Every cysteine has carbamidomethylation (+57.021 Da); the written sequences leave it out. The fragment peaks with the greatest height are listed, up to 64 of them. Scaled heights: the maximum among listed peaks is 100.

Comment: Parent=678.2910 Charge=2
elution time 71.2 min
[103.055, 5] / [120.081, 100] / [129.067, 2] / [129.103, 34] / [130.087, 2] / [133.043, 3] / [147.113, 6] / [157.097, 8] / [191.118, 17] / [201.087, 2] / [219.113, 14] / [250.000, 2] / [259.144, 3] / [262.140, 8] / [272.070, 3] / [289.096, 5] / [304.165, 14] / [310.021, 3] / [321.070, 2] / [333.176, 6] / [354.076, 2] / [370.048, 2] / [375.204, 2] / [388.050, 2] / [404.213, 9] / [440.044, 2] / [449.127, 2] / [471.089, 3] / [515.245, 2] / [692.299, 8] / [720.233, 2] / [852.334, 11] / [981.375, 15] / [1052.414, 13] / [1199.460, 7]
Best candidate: GVFAECCQAADK, 99%
Modified residues: only the fixed ones; Molecular formula: C55H86N16O20S2; Precursor error: +2.1 ppm; Explained intensity: 89%; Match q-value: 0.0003; Source protein: Albumin (ALB, P49822); Species: Canis lupus; Observed mass: 1354.567 Da
Interpreted peaks:
120.081: Imm-F
129.103: a2
191.118: int FA-CO
981.375: y8
219.113: int FA
304.165: b3
1052.414: y9
852.334: y7
404.213: y4
157.097: b2
262.140: y2
692.299: y6
147.113: y1
333.176: y3
289.096: int CQ
133.043: Imm-C(cam)
449.127: int CCQ
321.070: int CC
130.087: y1-NH3
515.245: y5-NH3
201.087: int AE
375.204: b4

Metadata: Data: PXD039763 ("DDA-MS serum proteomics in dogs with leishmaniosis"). Taxonomy: Canis lupus familiaris. Digestion was done with trypsin. For these measurements the instrument was Q Exactive.